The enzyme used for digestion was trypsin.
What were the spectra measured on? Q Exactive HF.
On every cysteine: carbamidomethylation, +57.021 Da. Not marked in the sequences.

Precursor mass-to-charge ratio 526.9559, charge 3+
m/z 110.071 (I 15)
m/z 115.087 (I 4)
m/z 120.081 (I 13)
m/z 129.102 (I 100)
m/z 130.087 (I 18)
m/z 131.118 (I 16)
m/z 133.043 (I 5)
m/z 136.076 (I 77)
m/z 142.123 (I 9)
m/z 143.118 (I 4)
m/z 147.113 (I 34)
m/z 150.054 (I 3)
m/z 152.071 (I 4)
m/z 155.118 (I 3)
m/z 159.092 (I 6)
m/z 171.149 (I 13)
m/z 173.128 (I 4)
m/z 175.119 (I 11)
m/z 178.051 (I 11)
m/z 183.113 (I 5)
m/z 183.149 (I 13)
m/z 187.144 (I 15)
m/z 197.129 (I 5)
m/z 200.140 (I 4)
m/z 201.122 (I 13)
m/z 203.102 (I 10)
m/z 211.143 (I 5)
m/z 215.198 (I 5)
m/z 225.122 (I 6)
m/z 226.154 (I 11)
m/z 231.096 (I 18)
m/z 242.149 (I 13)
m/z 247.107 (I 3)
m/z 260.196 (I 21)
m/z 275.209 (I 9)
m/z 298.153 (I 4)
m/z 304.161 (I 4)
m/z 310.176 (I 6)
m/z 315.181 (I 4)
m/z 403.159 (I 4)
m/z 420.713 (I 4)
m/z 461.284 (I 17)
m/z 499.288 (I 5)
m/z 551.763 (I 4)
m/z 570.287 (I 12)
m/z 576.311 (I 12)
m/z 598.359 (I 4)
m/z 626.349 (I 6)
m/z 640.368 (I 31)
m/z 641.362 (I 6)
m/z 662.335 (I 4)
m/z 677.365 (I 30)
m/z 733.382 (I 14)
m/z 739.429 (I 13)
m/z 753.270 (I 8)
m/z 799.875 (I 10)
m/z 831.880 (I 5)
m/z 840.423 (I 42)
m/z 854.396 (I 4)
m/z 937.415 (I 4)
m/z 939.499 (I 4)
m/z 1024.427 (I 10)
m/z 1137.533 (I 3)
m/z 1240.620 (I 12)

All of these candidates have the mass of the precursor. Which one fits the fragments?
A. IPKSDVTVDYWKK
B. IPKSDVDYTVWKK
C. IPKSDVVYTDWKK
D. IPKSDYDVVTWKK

C, peptide IPKSDVVYTDWKK.

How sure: 99%
Labelled peaks: 129.102 y1-H2O | 130.087 y1-NH3 | 136.076 immonium Y | 147.113 y1 | 159.092 immonium W | 183.149 a2 | 211.143 b2 | 226.154 PK internal | 275.209 y2 | 315.181 WK internal | 403.159 TDW internal | 420.713 y6++ | 461.284 y3 | 576.311 y4 | 626.349 PKSDVV internal | 640.368 b6 | 677.365 y5 | 733.382 y12++ | 739.429 b7 | 840.423 y6 | 939.499 y7 | 1240.620 y10